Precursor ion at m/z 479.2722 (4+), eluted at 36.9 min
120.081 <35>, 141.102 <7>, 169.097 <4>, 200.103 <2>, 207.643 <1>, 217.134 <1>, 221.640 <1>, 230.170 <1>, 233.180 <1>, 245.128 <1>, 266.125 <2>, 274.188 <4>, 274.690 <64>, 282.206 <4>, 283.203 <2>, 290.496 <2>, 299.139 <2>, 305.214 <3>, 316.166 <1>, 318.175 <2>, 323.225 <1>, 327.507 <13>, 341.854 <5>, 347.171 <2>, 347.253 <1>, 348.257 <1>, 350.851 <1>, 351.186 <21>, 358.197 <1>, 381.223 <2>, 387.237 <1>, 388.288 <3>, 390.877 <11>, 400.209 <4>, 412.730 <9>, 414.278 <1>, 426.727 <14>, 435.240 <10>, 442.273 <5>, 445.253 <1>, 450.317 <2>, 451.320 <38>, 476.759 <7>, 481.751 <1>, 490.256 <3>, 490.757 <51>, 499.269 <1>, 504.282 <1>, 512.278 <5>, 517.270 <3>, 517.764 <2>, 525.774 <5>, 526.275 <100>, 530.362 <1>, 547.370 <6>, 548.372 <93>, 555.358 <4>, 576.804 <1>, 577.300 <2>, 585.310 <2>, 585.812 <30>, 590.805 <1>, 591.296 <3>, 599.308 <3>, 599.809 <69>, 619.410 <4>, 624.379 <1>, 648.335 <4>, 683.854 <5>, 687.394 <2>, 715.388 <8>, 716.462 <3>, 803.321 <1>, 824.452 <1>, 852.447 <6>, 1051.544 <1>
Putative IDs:
* [TMTpro]-HLC[Carbamidomethyl]HQAFPAPK[TMTpro] | 99%
Chemical formula: C75[13C]14H138N20[15N]4O20S
Theoretical neutral mass: 1913.0591 Da
Error: +0.3 ppm
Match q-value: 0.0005
Source protein: Atlastin-1 (Atl1, Q8BH66)
Measured neutral mass: 1913.060 Da
Labelled peaks: 451.320 is y1 | 548.372 is y2 | 274.690 is y2²⁺ | 619.410 is y3 | 716.462 is y4 | 442.273 is b1 | 221.640 is b1²⁺ | 555.358 is b2 | 715.388 is b3 | 358.197 is b3²⁺ | 852.447 is b4 | 426.727 is b4²⁺ | 490.757 is b5²⁺ | 327.507 is b5³⁺ | 1051.544 is b6 | 526.275 is b6²⁺ | 351.186 is b6³⁺ | 599.809 is b7²⁺ | 400.209 is b7³⁺ | 648.335 is b8²⁺ | 683.854 is b9²⁺ | 530.362 is y2-H2O | 481.751 is b5-H2O²⁺ | 517.270 is b6-H2O²⁺ | 517.764 is b6-NH3²⁺ | 590.805 is b7-H2O²⁺ | 591.296 is b7-NH3²⁺ | 414.278 is a1 | 687.394 is a3 | 824.452 is a4 | 141.102 is int PA-CO | 169.097 is int PA | 200.103 is int QA | 217.134 is int FP-CO | 245.128 is int FP | 266.125 is int HQ | 316.166 is int AFP | 347.171 is int QAF | 120.081 is immonium F | 305.214 is tag ion

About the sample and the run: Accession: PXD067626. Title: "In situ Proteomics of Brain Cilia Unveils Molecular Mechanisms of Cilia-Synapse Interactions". The biological material was derived from Mus musculus. Recorded for this sample: extract: streptavidin-enriched biotinylated proteins; fraction: fraction 10. The proteins underwent trypsin digestion. Note that fragmentation was by HCD.